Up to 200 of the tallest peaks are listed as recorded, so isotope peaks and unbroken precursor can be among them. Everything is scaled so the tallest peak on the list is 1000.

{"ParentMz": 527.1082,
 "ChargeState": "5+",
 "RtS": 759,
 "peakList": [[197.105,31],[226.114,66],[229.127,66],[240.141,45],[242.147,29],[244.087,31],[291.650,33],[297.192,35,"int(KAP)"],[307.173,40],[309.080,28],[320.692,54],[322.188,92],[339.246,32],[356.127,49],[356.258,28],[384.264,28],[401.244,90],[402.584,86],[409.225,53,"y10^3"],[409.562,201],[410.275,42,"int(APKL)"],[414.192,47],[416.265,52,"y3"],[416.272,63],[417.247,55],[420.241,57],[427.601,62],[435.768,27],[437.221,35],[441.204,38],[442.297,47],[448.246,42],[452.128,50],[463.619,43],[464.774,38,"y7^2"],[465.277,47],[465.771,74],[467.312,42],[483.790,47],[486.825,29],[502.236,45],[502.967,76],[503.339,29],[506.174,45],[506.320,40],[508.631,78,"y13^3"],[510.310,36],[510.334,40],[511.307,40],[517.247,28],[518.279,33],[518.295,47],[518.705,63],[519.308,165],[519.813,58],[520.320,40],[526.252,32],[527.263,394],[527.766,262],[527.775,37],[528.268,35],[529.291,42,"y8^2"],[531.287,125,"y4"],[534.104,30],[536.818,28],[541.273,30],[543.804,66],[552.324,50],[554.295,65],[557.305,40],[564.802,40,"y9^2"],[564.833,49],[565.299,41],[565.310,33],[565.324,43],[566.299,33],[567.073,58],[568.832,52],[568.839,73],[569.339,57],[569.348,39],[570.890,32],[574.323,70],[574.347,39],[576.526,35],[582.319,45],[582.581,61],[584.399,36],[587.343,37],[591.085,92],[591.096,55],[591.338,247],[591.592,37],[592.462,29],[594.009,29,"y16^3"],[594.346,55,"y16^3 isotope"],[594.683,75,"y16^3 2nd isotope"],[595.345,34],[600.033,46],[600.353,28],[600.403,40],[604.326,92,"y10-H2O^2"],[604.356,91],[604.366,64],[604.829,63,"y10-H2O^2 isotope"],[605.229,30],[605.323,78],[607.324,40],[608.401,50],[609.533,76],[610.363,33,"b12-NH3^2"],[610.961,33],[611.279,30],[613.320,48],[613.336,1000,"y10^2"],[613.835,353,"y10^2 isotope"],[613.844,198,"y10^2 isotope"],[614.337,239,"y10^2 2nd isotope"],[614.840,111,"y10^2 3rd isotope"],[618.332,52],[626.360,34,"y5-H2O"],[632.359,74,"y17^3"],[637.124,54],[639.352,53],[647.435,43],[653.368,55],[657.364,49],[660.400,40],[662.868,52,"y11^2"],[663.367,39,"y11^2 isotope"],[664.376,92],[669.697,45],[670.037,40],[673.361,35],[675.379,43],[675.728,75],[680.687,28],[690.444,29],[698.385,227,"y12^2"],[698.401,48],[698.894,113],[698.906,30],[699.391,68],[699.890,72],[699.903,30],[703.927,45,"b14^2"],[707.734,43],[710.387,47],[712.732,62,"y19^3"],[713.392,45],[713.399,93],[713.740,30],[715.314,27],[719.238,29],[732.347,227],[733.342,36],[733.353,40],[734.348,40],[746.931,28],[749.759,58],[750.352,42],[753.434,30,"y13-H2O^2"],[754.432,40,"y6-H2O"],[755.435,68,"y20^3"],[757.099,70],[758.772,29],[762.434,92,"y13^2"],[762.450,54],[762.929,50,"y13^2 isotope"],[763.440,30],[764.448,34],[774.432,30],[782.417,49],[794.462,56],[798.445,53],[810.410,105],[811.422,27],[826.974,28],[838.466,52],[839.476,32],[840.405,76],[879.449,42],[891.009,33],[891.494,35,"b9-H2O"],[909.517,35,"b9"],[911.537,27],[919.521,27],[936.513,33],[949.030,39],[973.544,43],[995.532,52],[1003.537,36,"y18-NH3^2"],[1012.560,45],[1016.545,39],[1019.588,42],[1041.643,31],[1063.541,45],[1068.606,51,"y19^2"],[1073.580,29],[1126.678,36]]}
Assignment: AKAPKLQDGAKKAVPAERQIDLQR (very likely, 90%)
PTMs: none
Formula: C114H199N37O34
Explained intensity: 30%
Stretches of unproven order: A1-P4, L6-Q7, A10-K11, R18-I20, L22-R24

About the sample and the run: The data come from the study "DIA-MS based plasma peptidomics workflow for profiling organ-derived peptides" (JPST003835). Sample origin: Mus musculus. Sample conditions: material: kidney; extract: endogenous peptide extract. No protease was added before measurement. Measured on timsTOF HT.